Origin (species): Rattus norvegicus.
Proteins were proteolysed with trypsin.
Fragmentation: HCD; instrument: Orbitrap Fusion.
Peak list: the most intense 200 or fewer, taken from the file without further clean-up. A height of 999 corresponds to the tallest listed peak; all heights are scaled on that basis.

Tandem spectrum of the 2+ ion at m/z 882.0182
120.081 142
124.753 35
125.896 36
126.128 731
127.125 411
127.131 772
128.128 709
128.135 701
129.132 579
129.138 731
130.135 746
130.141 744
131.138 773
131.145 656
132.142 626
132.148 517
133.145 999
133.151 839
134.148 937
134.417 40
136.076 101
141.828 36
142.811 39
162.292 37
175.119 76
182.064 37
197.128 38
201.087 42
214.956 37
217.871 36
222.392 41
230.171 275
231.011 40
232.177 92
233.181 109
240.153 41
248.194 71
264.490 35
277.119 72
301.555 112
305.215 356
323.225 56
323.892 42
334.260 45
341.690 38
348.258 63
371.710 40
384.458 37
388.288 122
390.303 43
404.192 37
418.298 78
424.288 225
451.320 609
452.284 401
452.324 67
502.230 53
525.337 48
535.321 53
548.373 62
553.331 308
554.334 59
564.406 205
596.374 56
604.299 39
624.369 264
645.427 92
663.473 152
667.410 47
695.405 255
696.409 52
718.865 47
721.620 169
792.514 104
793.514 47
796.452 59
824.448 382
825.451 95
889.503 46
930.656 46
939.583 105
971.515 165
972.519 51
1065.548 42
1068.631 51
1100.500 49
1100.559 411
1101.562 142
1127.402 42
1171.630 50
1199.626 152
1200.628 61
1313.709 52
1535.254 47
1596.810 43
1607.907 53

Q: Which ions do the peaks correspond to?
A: 451.320 y1; 564.406 y2; 663.473 y3; 792.514 y4; 939.583 y5; 1068.631 y6; 452.284 b1; 553.331 b2; 624.369 b3; 695.405 b4; 824.448 b5; 971.515 b6; 1100.559 b7; 1199.626 b8; 535.321 b2-H2O; 424.288 a1; 525.337 a2; 596.374 a3; 667.410 a4; 796.452 a5; 1171.630 a8; 201.087 internal AE; 277.119 internal EF; 120.081 Imm-F; 305.215 cleaved tag; 126.128 reporter ion; 127.125 reporter ion; 127.131 reporter ion; 128.128 reporter ion; 128.135 reporter ion; 129.132 reporter ion; 129.138 reporter ion; 130.135 reporter ion; 130.141 reporter ion; 131.138 reporter ion; 131.145 reporter ion; 132.142 reporter ion; 132.148 reporter ion; 133.145 reporter ion; 133.151 reporter ion; 134.148 reporter ion; 452.324 y1 M+1; 554.334 b2 M+1; 696.409 b4 M+1; 793.514 y4 M+1; 825.451 b5 M+1; 972.519 b6 M+1; 1101.562 b7 M+1; 1200.628 b8 M+1

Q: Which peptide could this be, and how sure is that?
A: (tmtpro)-FTAAEFEVLK(tmtpro) (99%)

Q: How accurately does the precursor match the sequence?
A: Calculation gives m/z 882.0154, hence an error of +3.2 ppm.

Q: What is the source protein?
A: Intraflagellar transport 52 (Ift52, D4A5T7), residues 82 to 91.

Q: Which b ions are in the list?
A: b1, b2, b3, b4, b5, b6, b7 and b8.